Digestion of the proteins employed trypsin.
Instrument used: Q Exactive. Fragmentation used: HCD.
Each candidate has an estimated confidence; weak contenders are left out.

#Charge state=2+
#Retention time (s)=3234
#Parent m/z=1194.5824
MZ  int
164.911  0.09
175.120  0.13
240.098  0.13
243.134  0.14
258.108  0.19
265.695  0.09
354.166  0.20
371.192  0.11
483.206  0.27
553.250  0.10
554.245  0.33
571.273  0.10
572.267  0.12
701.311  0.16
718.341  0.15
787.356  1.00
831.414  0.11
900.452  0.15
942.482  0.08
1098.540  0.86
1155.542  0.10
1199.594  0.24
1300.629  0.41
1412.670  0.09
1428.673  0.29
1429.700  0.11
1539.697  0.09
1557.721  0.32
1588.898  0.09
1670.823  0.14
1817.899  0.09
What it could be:
- QELEAFIEQTTPTLPAGEEER: 0.99
Formula: C103H162N26O39
Monoisotopic mass: 2387.1492 Da
Error: +0.4 ppm
Bonds covered: 12 of 20
Order taken from the database: Q1-E2, E4-A5, P12-T13, P15-E20
Matched peaks: 175.120 (y_1); 787.356 (y_7); 900.452 (y_8); 1098.540 (y_10); 1199.594 (y_11); 1300.629 (y_12); 1428.673 (y_13); 1557.721 (y_14); 1670.823 (y_15); 1817.899 (y_16); 258.108 (b_2); 371.192 (b_3); 571.273 (b_5); 718.341 (b_6); 831.414 (b_7); 240.098 (b_2-H2O); 354.166 (b_3-NH3); 483.206 (b_4-NH3); 554.245 (b_5-NH3); 701.311 (b_6-NH3); 243.134 (int. EL)